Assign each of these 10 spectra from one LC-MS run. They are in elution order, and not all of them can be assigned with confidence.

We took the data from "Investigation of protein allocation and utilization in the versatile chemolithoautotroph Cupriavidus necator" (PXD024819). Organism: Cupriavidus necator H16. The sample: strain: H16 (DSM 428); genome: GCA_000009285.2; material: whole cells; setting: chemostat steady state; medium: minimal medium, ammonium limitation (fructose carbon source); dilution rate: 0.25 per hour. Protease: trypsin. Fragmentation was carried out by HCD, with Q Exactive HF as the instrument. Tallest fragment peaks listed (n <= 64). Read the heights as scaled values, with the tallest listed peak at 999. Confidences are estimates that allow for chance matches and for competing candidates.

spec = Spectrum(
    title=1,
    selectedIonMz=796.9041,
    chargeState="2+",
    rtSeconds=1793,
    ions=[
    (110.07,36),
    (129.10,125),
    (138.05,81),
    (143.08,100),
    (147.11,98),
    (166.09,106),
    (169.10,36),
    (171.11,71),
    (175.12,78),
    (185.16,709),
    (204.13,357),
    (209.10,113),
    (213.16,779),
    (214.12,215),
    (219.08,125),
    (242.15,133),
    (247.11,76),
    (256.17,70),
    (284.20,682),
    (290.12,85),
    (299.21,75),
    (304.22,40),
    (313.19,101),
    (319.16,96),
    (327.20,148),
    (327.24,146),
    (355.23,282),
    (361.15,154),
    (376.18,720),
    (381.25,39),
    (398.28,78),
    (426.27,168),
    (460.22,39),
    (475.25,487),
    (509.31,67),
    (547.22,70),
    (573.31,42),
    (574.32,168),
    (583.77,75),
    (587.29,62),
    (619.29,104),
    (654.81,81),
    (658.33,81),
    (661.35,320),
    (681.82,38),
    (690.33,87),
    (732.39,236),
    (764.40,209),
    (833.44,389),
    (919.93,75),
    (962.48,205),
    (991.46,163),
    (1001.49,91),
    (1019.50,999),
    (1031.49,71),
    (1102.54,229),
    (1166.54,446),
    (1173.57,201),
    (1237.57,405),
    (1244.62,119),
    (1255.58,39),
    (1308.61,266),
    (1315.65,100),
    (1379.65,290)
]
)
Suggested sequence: LVAAAM[Oxidation]GETASVVGDGK at M+1
Confidence in the match: confident
Fragment assignments: 147.11: y1; 204.13: y2; 319.16: y3; 376.18: y4; 475.25: y5; 574.32: y6; 661.35: y7; 732.39: y8; 833.44: y9; 962.48: y10; 1019.50: y11; 1166.54: y12; 583.77: y12^2; 1237.57: y13; 619.29: y13^2; 1308.61: y14; 654.81: y14^2; 1379.65: y15; 690.33: y15^2; 213.16: b2; 284.20: b3; 355.23: b4; 426.27: b5; 573.31: b6; 129.10: y1-H2O; 1001.49: y11-H2O; 1102.54: y12-CH4SO; 1173.57: y13-CH4SO; 587.29: y13-CH4SO^2; 1244.62: y14-CH4SO; 1315.65: y15-CH4SO; 658.33: y15-CH4SO^2; 509.31: b6-CH4SO; 185.16: a2; 327.24: a4; 398.28: a5; 764.40: precursor-CH4SO^2; 143.08: int. AA; 171.11: int. VA; 214.12: int. AAA; 219.08: int. AM[Oxidation]; 242.15: int. VAA; 256.17: int. VVG; 290.12: int. AAM[Oxidation]; 313.19: int. VAAA; 361.15: int. AAAM[Oxidation]

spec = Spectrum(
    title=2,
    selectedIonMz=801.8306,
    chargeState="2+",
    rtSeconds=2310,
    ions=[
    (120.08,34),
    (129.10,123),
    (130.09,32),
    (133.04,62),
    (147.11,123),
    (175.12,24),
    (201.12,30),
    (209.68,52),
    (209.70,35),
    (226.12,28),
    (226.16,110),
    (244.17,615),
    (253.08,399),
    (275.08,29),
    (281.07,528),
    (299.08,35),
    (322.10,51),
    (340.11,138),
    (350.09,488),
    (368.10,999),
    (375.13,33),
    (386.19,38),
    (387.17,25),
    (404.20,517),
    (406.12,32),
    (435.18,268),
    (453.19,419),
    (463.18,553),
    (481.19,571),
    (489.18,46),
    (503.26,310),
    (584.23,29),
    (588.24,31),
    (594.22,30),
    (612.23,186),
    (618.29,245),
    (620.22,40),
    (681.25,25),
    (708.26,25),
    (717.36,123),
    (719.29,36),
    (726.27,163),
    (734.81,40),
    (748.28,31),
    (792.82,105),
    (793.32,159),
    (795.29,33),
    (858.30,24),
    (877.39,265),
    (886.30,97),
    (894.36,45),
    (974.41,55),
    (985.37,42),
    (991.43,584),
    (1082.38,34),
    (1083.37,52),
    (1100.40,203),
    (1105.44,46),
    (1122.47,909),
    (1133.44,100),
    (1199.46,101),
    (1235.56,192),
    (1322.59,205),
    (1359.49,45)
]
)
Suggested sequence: C[Pyro-carbamidomethyl]HSIMNC[Carbamidomethyl]VDVC[Carbamidomethyl]PK
Confidence in the match: likely
Fragment assignments: 147.11: y1; 244.17: y2; 404.20: y3; 503.26: y4; 618.29: y5; 717.36: y6; 877.39: y7; 991.43: y8; 1122.47: y9; 1235.56: y10; 1322.59: y11; 281.07: b2; 368.10: b3; 481.19: b4; 612.23: b5; 726.27: b6; 886.30: b7; 985.37: b8; 1100.40: b9; 1199.46: b10; 1359.49: b11; 129.10: y1-H2O; 130.09: y1-NH3; 226.16: y2-H2O; 386.19: y3-H2O; 387.17: y3-NH3; 974.41: y8-NH3; 1105.44: y9-NH3; 350.09: b3-H2O; 463.18: b4-H2O; 594.22: b5-H2O; 708.26: b6-H2O; 1082.38: b9-H2O; 1083.37: b9-NH3; 253.08: a2; 340.11: a3; 453.19: a4; 584.23: a5; 858.30: a7; 792.82: precursor-H2O^2; 793.32: precursor-NH3^2; 201.12: int. SI; 275.08: int. NC[Carbamidomethyl]; 375.13: int. C[Carbamidomethyl]VD; 406.12: int. MNC[Carbamidomethyl]; 489.18: int. NC[Carbamidomethyl]VD; 133.04: C(cam) immonium

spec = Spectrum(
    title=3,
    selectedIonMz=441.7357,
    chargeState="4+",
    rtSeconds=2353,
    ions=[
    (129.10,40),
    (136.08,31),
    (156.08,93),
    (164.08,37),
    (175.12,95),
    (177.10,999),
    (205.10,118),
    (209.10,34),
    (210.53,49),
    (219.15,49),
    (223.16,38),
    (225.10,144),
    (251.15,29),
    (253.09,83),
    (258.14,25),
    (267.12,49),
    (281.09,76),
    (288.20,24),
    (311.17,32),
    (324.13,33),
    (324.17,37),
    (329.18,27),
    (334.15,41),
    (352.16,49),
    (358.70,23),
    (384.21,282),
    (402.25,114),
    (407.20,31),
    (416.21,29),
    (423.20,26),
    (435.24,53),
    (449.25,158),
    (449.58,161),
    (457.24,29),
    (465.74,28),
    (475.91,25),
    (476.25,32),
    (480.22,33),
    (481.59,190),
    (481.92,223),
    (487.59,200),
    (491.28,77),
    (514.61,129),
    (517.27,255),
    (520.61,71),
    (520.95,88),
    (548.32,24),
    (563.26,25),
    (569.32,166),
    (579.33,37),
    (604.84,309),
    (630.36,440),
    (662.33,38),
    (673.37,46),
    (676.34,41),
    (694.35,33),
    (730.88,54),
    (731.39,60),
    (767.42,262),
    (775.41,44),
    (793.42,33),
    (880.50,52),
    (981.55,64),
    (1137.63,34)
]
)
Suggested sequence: GFVN[Deamidated]HAGVTLHIDNLR
Confidence in the match: probable
Fragment assignments: 175.12: y1; 288.20: y2; 402.25: y3; 517.27: y4; 630.36: y5; 767.42: y6; 384.21: y6^2; 880.50: y7; 981.55: y8; 491.28: y8^2; 1137.63: y10; 569.32: y10^2; 604.84: y11^2; 673.37: y12^2; 449.25: y12^3; 730.88: y13^2; 487.59: y13^3; 520.61: y14^3; 205.10: b2; 177.10: a2; 209.10: int. HA; 223.16: int. LH-CO; 225.10: int. N[Deamidated]H-CO; 251.15: int. LH; 253.09: int. N[Deamidated]H; 258.14: int. GVT; 324.13: int. N[Deamidated]HA; 329.18: int. AGVT; 352.16: int. VN[Deamidated]H; 423.20: int. VN[Deamidated]HA; 480.22: int. HIDN; 449.58: y12^3 iso1; 520.95: y14^3 iso1; 731.39: y13^2 iso1

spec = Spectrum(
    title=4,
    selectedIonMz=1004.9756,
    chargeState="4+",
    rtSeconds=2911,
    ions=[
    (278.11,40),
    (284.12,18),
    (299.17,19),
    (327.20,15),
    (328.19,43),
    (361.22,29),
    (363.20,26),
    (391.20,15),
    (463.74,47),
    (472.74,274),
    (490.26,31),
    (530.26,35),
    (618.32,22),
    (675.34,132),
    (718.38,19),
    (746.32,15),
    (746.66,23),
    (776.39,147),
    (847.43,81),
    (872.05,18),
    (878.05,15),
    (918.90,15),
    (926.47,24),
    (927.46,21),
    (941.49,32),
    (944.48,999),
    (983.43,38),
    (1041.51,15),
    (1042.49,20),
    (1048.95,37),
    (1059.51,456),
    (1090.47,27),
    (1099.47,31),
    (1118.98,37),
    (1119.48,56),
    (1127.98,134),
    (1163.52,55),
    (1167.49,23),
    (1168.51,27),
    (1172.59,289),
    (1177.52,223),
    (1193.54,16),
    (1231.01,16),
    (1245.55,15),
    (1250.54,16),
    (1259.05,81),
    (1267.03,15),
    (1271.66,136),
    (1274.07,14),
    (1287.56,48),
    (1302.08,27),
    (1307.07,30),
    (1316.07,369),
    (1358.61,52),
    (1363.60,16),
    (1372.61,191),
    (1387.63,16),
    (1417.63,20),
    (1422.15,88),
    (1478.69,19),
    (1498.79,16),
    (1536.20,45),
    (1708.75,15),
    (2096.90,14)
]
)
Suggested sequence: VAQTGSYWYHSHSGFQEMTGVYGGIVIDPATGQESVR at M+2
Confidence in the match: confident
Fragment assignments: 361.22: y3; 490.26: y4; 618.32: y5; 675.34: y6; 776.39: y7; 847.43: y8; 944.48: y9; 472.74: y9^2; 1059.51: y10; 530.26: y10^2; 1172.59: y11; 1271.66: y12; 1498.79: y15; 299.17: b3; 1193.54: b10; 1417.63: b12; 1708.75: b15; 918.90: b16^2; 983.43: b17^2; 2096.90: b18; 1048.95: b18^2; 1099.47: b19^2; 1127.98: b20^2; 1177.52: b21^2; 1259.05: b22^2; 1287.56: b23^2; 1316.07: b24^2; 1372.61: b25^2; 1422.15: b26^2; 1478.69: b27^2; 1536.20: b28^2; 926.47: y9-H2O; 927.46: y9-NH3; 463.74: y9-H2O^2; 1042.49: y10-NH3; 1090.47: b19-H2O^2; 1118.98: b20-H2O^2; 1119.48: b20-NH3^2; 1168.51: b21-H2O^2; 1250.54: b22-NH3^2; 1307.07: b24-H2O^2; 1363.60: b25-H2O^2; 278.11: int. YGG; 284.12: int. DPA; 327.20: int. GGIV; 328.19: int. VID; 391.20: int. YGGI

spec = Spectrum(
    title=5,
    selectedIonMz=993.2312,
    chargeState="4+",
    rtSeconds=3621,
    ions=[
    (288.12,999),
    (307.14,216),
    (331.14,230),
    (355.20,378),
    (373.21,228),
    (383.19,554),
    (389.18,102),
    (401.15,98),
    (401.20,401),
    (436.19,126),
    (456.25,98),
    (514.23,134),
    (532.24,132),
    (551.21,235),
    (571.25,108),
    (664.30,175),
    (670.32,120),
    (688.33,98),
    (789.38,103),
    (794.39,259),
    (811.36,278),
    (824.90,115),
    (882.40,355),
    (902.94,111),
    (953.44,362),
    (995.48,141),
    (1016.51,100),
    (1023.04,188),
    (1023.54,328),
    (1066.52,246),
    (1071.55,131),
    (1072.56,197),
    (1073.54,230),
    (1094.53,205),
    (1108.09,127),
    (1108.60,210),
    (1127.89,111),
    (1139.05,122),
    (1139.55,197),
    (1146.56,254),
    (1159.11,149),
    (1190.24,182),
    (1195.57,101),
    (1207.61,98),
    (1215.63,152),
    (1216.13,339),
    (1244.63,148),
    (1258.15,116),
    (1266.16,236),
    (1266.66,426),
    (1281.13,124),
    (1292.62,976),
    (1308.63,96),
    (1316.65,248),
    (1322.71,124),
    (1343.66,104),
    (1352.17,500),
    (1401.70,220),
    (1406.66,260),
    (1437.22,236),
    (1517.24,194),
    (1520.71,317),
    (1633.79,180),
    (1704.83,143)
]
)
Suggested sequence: ADTIMGVTFC[Carbamidomethyl]AVAAEHPLATHAALNNPELAAFIDEC[Carbamidomethyl]K at M+1
Confidence in the match: confident
Fragment assignments: 307.14: y2; 436.19: y3; 551.21: y4; 664.30: y5; 811.36: y6; 882.40: y7; 953.44: y8; 1066.52: y9; 1195.57: y10; 1292.62: y11; 1406.66: y12; 1520.71: y13; 1633.79: y14; 1704.83: y15; 1281.13: y23^2; 1316.65: y24^2; 1352.17: y25^2; 1401.70: y26^2; 1437.22: y27^2; 1517.24: y28^2; 1094.53: y30^3; 1146.56: y32^3; 1190.24: y33^3; 288.12: b3; 401.20: b4; 532.24: b5; 688.33: b7; 789.38: b8; 1139.55: y21-NH3^2; 1343.66: y25-NH3^2; 383.19: b4-H2O; 514.23: b5-H2O; 571.25: b6-H2O; 670.32: b7-H2O; 373.21: a4; 331.14: int. C[Carbamidomethyl]AV; 389.18: int. MGVT

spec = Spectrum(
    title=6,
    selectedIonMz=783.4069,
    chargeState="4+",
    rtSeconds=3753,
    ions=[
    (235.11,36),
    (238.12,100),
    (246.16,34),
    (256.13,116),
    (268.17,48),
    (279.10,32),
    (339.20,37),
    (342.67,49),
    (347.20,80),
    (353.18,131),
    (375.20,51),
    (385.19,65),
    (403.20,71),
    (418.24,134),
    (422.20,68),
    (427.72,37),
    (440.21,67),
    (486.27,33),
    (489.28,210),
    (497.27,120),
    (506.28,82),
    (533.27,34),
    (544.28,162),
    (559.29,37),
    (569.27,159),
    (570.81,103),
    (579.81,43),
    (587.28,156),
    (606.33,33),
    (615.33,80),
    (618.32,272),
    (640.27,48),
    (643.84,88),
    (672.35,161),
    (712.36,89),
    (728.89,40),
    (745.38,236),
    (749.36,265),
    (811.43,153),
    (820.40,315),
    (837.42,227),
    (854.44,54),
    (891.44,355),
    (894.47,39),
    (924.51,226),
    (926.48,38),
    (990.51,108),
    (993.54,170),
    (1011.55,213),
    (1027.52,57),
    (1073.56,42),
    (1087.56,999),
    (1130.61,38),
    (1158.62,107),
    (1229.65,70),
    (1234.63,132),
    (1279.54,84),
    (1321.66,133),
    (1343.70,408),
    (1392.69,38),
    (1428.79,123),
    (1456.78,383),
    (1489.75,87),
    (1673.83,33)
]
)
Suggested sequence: VTERPEVISFAGGLPSPASFPVAAMEAATAR at M+1
Confidence in the match: confident
Fragment assignments: 246.16: y2; 347.20: y3; 418.24: y4; 489.28: y5; 618.32: y6; 749.36: y7; 820.40: y8; 891.44: y9; 990.51: y10; 1087.56: y11; 544.28: y11^2; 1234.63: y12; 1321.66: y13; 1392.69: y14; 1489.75: y15; 745.38: y15^2; 1673.83: y17; 837.42: y17^2; 486.27: b4; 712.36: b6; 811.43: b7; 924.51: b8; 1011.55: b9; 506.28: b9^2; 1158.62: b10; 579.81: b10^2; 1229.65: b11; 615.33: b11^2; 643.84: b12^2; 1343.70: b13; 672.35: b13^2; 1456.78: b14; 728.89: b14^2; 993.54: b9-H2O; 497.27: b9-H2O^2; 570.81: b10-H2O^2; 606.33: b11-H2O^2; 1130.61: a10; 1428.79: a14; 235.11: int. SF; 238.12: int. SPA-H2O; 256.13: int. SPA; 268.17: int. GLP; 339.20: int. PVAA; 353.18: int. PSPA; 403.20: int. PASF; 440.21: int. PSPAS; 587.28: int. PSPASF

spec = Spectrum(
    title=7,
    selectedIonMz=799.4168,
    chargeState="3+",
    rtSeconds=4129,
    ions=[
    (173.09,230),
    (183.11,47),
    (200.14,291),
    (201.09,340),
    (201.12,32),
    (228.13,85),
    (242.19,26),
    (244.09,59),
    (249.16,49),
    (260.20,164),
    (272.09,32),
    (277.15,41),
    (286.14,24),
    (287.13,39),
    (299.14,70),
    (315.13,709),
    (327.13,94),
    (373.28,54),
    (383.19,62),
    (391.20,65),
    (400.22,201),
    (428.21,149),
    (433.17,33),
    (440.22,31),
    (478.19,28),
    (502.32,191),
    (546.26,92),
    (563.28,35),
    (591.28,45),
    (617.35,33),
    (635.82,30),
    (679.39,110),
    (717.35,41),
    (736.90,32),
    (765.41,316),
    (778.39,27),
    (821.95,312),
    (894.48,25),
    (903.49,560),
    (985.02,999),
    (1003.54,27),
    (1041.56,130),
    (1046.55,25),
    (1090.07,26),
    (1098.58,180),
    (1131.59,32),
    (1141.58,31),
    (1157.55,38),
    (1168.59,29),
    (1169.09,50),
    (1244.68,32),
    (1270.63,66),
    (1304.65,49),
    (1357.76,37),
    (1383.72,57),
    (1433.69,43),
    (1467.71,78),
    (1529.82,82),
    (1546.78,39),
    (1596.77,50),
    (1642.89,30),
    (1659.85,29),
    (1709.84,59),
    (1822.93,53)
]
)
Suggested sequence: AENIYYIGDLIQRTEN[Deamidated]ELLK
Confidence in the match: confident
Fragment assignments: 260.20: y2; 373.28: y3; 502.32: y4; 617.35: y5; 1003.54: y8; 1131.59: y9; 1244.68: y10; 1357.76: y11; 679.39: y11^2; 736.90: y12^2; 1529.82: y13; 765.41: y13^2; 1642.89: y14; 821.95: y14^2; 903.49: y15^2; 985.02: y16^2; 1041.56: y17^2; 1098.58: y18^2; 201.09: b2; 315.13: b3; 428.21: b4; 591.28: b5; 242.19: y2-H2O; 894.48: y15-H2O^2; 1090.07: y18-NH3^2; 173.09: a2; 287.13: a3; 400.22: a4; 563.28: a5; 200.14: int. NI-CO; 228.13: int. NI; 244.09: int. EN; 249.16: int. IY-CO; 277.15: int. IY; 286.14: int. IGD; 299.14: int. YY-CO; 327.13: int. YY; 391.20: int. NIY; 440.22: int. IYY

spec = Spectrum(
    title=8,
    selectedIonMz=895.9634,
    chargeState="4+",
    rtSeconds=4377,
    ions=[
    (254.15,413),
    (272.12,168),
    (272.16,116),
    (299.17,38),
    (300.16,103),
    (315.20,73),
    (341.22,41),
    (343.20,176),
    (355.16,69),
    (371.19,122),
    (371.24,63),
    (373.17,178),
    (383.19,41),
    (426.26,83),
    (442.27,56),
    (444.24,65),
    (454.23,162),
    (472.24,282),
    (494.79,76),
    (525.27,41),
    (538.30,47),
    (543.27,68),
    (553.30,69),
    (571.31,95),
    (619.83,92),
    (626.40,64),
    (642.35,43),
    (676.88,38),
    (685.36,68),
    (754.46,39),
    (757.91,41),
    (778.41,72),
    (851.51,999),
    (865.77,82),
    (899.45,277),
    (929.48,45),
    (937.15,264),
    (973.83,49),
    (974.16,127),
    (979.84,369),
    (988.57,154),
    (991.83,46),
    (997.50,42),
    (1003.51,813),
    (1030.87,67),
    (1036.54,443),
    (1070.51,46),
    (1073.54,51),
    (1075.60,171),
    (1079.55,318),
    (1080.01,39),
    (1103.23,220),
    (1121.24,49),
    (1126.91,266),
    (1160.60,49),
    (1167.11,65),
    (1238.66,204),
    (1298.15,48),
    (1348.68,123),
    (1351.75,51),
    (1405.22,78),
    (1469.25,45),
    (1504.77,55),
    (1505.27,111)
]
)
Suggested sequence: VTAAEVAQLTFDAIRDESFYIYSHPQALAPVR at M+2
Confidence in the match: confident
Fragment assignments: 371.24: y3; 442.27: y4; 626.40: y6; 754.46: y7; 851.51: y8; 426.26: y8^2; 988.57: y9; 494.79: y9^2; 1075.60: y10; 538.30: y10^2; 1238.66: y11; 619.83: y11^2; 1351.75: y12; 757.91: y13^2; 1167.11: y20^2; 778.41: y20^3; 1298.15: y22^2; 865.77: y22^3; 1348.68: y23^2; 899.45: y23^3; 1405.22: y24^2; 937.15: y24^3; 1469.25: y25^2; 979.84: y25^3; 1504.77: y26^2; 1003.51: y26^3; 1036.54: y27^3; 1079.55: y28^3; 1103.23: y29^3; 1126.91: y30^3; 1160.60: y31^3; 272.16: b3; 343.20: b4; 472.24: b5; 571.31: b6; 642.35: b7; 254.15: b3-H2O; 454.23: b5-H2O; 553.30: b6-H2O; 315.20: a4; 444.24: a5; 272.12: int. AAE; 299.17: int. VAQ; 300.16: int. AEV; 371.19: int. AAEV; 373.17: int. TAAE; 1505.27: y26^2 iso1

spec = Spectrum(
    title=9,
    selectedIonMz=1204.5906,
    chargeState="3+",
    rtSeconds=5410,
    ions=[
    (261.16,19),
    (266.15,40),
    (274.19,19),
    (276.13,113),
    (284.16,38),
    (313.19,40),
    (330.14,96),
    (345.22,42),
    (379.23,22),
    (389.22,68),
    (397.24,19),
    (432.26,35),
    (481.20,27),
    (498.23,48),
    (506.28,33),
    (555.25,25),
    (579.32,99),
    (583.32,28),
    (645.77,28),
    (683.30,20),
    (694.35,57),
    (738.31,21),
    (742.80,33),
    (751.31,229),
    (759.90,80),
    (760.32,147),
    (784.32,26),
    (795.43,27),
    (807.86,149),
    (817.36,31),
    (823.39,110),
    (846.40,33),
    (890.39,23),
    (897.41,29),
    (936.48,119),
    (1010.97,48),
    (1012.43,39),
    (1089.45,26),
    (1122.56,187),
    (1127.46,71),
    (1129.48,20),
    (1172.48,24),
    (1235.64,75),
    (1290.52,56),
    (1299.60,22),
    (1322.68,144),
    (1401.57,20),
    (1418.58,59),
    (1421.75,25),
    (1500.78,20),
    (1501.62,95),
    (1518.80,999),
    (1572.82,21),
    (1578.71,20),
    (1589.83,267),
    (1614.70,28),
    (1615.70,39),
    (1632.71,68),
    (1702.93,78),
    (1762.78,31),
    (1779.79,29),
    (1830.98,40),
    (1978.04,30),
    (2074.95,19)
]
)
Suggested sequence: SAGNPAGNN[Deamidated]LDDYQTLFQLAPVSLWLEDFSAVR at M+2
Confidence in the match: possible
Other candidates: SAGNPAGN[Deamidated]NLDDYQTLFQLAPVSLWLEDFSAVR at M+2 - possible
Fragment assignments (best match): 274.19: y2; 345.22: y3; 432.26: y4; 579.32: y5; 694.35: y6; 823.39: y7; 936.48: y8; 1122.56: y9; 1235.64: y10; 1322.68: y11; 1421.75: y12; 1518.80: y13; 759.90: y13^2; 1589.83: y14; 795.43: y14^2; 1702.93: y15; 1830.98: y16; 1978.04: y17; 330.14: b4; 498.23: b6; 555.25: b7; 784.32: b9; 897.41: b10; 1012.43: b11; 1127.46: b12; 1290.52: b13; 1418.58: b14; 1632.71: b16; 1779.79: b17; 1500.78: y13-H2O; 1572.82: y14-NH3; 481.20: b6-NH3; 1401.57: b14-NH3; 1501.62: b15-H2O; 1614.70: b16-H2O; 1615.70: b16-NH3; 2074.95: b20-NH3; 261.16: int. LF; 266.15: int. PVS-H2O; 276.13: int. FQ; 284.16: int. PVS; 313.19: int. QLA; 389.22: int. LFQ; 397.24: int. PVSL; 583.32: int. PVSLW

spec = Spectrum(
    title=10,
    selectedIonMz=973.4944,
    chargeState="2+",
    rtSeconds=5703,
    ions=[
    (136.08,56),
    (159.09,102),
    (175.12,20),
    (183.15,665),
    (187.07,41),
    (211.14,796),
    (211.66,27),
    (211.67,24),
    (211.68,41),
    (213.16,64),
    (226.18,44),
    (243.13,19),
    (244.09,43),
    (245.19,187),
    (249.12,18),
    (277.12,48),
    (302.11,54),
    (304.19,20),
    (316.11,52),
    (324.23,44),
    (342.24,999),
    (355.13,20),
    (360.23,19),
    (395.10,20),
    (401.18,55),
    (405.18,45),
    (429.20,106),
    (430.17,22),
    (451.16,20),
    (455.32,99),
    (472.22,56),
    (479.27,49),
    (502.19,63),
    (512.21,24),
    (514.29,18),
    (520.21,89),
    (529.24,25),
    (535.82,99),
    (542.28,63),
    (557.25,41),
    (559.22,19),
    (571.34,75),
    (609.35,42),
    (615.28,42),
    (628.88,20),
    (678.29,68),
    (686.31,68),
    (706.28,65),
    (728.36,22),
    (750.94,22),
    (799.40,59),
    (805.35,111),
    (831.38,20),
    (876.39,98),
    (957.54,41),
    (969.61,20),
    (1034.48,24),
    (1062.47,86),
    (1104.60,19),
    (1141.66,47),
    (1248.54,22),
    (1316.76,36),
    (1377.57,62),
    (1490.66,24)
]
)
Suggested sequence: FEQDWVAWGEELLPLL at M+1
Confidence in the match: confident
Fragment assignments: 245.19: y2; 342.24: y3; 455.32: y4; 277.12: b2; 405.18: b3; 520.21: b4; 706.28: b5; 805.35: b6; 876.39: b7; 1062.47: b8; 1248.54: b10; 1377.57: b11; 1490.66: b12; 324.23: y3-H2O; 502.19: b4-H2O; 249.12: a2; 678.29: a5; 1034.48: a8; 316.11: int. GEE; 401.18: int. DWV; 429.20: int. GEEL; 430.17: int. QDW; 472.22: int. DWVA; 529.24: int. QDWV; 559.22: int. EQDW; 159.09: W immonium